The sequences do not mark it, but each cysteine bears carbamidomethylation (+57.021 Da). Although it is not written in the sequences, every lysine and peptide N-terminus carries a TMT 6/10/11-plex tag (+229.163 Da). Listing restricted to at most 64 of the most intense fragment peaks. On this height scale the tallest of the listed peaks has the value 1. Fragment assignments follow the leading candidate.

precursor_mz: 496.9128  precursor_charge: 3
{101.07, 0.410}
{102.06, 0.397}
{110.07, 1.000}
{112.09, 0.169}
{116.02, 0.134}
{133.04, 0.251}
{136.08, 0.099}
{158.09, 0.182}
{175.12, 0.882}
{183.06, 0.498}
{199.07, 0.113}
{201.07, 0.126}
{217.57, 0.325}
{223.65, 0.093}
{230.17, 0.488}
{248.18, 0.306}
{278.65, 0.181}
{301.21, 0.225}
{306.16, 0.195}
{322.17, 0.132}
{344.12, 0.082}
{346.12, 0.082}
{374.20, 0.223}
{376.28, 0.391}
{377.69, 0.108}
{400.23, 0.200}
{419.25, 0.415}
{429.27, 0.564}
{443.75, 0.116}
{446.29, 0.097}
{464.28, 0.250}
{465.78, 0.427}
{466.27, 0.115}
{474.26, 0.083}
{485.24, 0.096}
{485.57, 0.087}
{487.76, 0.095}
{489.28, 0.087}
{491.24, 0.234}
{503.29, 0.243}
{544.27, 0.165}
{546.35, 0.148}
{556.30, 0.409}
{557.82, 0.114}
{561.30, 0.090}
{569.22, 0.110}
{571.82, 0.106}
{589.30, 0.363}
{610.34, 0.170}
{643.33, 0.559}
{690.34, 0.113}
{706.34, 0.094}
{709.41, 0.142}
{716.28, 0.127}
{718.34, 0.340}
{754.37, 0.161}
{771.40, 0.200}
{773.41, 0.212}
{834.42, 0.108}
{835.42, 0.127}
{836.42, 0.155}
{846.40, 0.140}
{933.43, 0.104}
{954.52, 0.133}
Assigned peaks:
175.12: y1 +R
306.16: y2 +M
419.25: y3 +L
556.30: y4 +H
278.65: y4(2+)
643.33: y5 +S
322.17: y5(2+)
771.40: y6 +Q
301.21: b1 +A
429.27: b2 +Q
589.30: b3 +C
718.34: b4 +E
846.40: b5 +Q
933.43: b6 +S
158.09: y1-NH3
754.37: y6-NH3
377.69: y6-NH3(2+)
561.30: a3
690.34: a4
491.24: precursor-NH3(3+)
101.07: Imm-Q
102.06: Imm-E
110.07: Imm-H
112.09: Imm-R-NH3
133.04: Imm-C(cam)
230.17: cleaved tag
Proposed peptides:
#1 AQCEQSHLMR [confident]
Molecular formula: C57[13C]4H102N19[15N]O19S2
Calculated monoisotopic mass: 1487.7176 Da
Error: -0.7 ppm
Explained intensity: 57%
Source protein: MCC regulator of WNT signaling pathway (Mcc, A0A0G2K6G7)
Location: 259-268
Observed mass: 1487.717 Da
Stretches of unproven order: none

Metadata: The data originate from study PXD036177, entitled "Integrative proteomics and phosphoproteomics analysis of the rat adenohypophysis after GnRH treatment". Species: Rattus norvegicus. Conditions of this sample: material: adenohypophysis; multiplexed conditions: negative control and GnRH (gonadorelin) treated. The enzyme used for digestion was trypsin. MS instrument: Q Exactive HF | fragmentation: HCD.